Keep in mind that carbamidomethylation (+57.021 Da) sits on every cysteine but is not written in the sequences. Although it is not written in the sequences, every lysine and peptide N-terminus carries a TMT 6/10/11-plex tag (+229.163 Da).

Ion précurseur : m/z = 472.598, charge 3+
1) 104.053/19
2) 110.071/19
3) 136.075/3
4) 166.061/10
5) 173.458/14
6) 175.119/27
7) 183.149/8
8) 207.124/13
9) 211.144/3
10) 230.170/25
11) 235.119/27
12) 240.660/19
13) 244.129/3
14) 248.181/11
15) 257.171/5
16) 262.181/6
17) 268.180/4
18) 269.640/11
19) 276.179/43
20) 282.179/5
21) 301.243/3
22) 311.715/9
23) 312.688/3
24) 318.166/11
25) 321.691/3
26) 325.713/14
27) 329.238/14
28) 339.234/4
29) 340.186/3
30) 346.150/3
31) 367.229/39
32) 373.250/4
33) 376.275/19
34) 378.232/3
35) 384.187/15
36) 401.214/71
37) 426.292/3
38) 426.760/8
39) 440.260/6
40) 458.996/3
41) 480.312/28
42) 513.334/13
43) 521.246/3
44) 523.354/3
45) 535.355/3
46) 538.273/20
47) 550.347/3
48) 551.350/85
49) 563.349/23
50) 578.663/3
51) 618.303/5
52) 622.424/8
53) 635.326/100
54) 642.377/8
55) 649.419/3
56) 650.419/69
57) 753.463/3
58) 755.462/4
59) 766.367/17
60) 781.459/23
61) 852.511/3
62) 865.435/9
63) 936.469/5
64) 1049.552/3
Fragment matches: y1 +R (175.119), y3 +PE (401.214), y4 +H (538.273), y4++ (269.640), y5 +P (635.326), y5++ (318.166), y6 +M (766.367), y7 +V (865.435), y8 +A (936.469), y9 +L (1049.552), b1 +H (367.229), b2 +L (480.312), b2++ (240.660), b3 +A (551.350), b3++ (276.179), b4 +V (650.419), b4++ (325.713), b5 +M (781.459), y3-NH3 (384.187), y4-NH3 (521.246), y5-NH3 (618.303), a1 (339.234), a3 (523.354), a4 (622.424), a5 (753.463), internal PH-CO (207.124), internal PH (235.119), Imm-M (104.053), Imm-H (110.071), whole tag (230.170)
Proposed sequence: HLAVMPHPER [0.99]
PTMs: only the fixed ones; Theoretical neutral mass: 1414.7706 Da; Intensity explained: 77%; Backbone bonds with an ion: 8 of 9; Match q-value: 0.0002; Observed mass: 1414.772 Da

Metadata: The material is from Homo sapiens. Experimental condition: material: sperm from semen; clinical group: normal. Digested with trypsin. Note that the data were acquired on Orbitrap Fusion with HCD fragmentation.